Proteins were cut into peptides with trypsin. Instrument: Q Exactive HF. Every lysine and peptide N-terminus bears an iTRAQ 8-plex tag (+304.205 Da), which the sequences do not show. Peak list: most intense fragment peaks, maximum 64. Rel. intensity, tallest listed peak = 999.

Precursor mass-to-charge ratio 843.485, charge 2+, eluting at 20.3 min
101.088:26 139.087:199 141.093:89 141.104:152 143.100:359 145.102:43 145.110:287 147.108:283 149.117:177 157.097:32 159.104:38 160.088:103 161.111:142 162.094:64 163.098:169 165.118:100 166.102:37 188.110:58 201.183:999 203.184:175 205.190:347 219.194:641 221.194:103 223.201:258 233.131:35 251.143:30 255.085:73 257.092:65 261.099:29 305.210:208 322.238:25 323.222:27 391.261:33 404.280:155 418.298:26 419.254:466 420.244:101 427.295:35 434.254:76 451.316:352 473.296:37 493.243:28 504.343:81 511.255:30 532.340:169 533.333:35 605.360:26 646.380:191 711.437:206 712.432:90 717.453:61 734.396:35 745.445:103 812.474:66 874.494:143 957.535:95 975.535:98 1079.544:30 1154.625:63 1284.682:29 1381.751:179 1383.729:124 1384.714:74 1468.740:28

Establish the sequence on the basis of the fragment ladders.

The precursor is at m/z 843.485, its charge is 2+, and its neutral mass is 1684.955 Da.

y-ion series, C-terminus onward, starting at 19.018 (water plus a proton):
y1 451.316: +432.298 = K(+304.21)
y3 711.437: +260.121 = a gap that may be L/I + M(+15.99), or P + Y (this step gives no order)
y4 812.474: +101.037 = T
y(n) 1154.625: +342.151 = a gap of unknown composition
From: last y ion; to: whole peptide (MH+); difference: 531.34 = a gap that may be A + R, or L/I + N, or Q + V, after taking off the terminal +304.21 (this step gives no order)

Stepping through the b ions from the N-terminus, beginning from a proton (1.007):
b1 419.254: +418.247 = N with the terminal +304.21
b2 532.340: +113.086 = L/I
b3 646.380: +114.040 = N
b4 745.445: +99.065 = V
b5 874.494: +129.049 = E
b6 975.535: +101.041 = T
End of the b ladder to MH+ - H2O: 692.42 = a gap of unknown composition

That gives NLNVET(260.121 Da)K; these steps do not settle the rest. Leu and Ile weigh the same, so both are written L.

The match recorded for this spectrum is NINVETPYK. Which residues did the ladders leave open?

Gap 260.121 -> PY (260.116)
The whole peptide comes to 1684.961 Da, against 1684.955 measured.

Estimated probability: 99%
Fragment ions:
| m/z | ion |
|---|---|
| 305.210 | tag ion |
| 391.261 | a1 |
| 419.254 | b1 |
| 451.316 | y1 |
| 504.343 | a2 |
| 532.340 | b2 |
| 646.380 | b3 |
| 711.437 | y3 |
| 717.453 | a4 |
| 745.445 | b4 |
| 812.474 | y4 |
| 874.494 | b5 |
| 957.535 | b6-18 |
| 975.535 | b6 |
| 1154.625 | y7 |